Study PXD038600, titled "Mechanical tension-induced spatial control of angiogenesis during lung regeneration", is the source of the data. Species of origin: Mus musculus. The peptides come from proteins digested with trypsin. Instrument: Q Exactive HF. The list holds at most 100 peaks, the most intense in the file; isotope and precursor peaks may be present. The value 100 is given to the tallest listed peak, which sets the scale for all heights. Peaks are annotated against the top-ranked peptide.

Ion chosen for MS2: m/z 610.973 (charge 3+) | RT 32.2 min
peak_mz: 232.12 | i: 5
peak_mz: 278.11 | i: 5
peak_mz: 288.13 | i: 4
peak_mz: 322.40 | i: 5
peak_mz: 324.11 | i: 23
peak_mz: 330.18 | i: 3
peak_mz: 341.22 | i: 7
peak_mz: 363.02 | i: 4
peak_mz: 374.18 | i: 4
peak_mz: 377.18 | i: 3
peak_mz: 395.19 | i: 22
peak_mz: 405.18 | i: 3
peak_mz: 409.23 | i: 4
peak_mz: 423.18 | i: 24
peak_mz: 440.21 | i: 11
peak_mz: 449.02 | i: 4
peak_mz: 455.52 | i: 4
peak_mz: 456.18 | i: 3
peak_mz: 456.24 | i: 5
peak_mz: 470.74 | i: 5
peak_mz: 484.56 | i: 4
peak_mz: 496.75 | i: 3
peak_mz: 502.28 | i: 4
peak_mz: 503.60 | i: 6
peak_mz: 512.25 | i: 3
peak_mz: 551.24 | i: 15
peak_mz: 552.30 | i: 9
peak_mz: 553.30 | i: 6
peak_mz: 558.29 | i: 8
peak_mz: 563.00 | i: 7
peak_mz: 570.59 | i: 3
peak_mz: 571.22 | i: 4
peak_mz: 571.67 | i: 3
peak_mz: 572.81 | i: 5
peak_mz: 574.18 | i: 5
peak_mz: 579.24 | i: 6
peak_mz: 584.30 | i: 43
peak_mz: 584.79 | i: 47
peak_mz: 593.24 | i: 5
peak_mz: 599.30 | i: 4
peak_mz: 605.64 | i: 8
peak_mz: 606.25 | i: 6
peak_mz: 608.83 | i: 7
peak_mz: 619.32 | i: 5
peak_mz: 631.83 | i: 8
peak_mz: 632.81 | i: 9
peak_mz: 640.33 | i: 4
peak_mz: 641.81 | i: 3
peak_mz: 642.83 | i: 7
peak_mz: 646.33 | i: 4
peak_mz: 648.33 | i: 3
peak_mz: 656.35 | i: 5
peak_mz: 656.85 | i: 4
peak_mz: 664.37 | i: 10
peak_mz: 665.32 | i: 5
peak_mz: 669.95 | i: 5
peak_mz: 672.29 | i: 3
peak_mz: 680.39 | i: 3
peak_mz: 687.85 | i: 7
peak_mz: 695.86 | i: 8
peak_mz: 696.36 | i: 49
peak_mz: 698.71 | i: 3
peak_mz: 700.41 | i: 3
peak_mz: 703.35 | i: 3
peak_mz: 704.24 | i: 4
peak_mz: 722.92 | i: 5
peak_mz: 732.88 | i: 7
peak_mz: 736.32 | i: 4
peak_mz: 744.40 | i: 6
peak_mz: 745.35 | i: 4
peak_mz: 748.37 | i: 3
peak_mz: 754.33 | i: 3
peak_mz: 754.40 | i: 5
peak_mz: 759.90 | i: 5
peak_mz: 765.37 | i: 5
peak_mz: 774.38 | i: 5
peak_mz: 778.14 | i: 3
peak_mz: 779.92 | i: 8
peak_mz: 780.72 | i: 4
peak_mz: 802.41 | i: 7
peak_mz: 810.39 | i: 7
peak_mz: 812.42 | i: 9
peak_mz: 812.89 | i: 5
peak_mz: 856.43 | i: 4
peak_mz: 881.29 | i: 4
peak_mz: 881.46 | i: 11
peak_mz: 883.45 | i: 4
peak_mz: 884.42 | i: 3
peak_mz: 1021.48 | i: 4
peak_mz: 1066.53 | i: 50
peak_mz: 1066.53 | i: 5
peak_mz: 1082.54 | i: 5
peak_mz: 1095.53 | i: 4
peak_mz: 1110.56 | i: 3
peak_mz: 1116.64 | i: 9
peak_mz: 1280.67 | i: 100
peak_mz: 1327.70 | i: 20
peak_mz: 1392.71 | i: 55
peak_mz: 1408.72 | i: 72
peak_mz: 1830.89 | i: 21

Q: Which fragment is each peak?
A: 324.11 -> b(3); 341.22 -> int. VQL; 496.75 -> y(8)-NH3^2; 551.24 -> b(5); 552.30 -> y(10)-CH4SO^2; 553.30 -> int. PDVQL; 584.30 -> y(10)^2; 584.79 -> y(10)^2 iso1; 631.83 -> y(11)-H2O^2; 695.86 -> y(12)-H2O^2; 696.36 -> y(12)-NH3^2; 744.40 -> y(6); 754.40 -> y(13)^2; 765.37 -> b(7); 774.38 -> b(14)^2; 881.46 -> y(7); 1066.53 -> y(9); 1280.67 -> y(11); 1408.72 -> y(12)

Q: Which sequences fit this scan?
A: [Gln->pyro-Glu]-QPDVQLTGQHM[Oxidation]SLIHK
ID confidence: 99%

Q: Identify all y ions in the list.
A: y6, y7, y9, y10, y11, y12 and y13.

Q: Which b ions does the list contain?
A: b3, b5, b7 and b14.

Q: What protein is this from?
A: Laminin subunit alpha-3 (Lama3, Q61789), residues 1552 to 1567.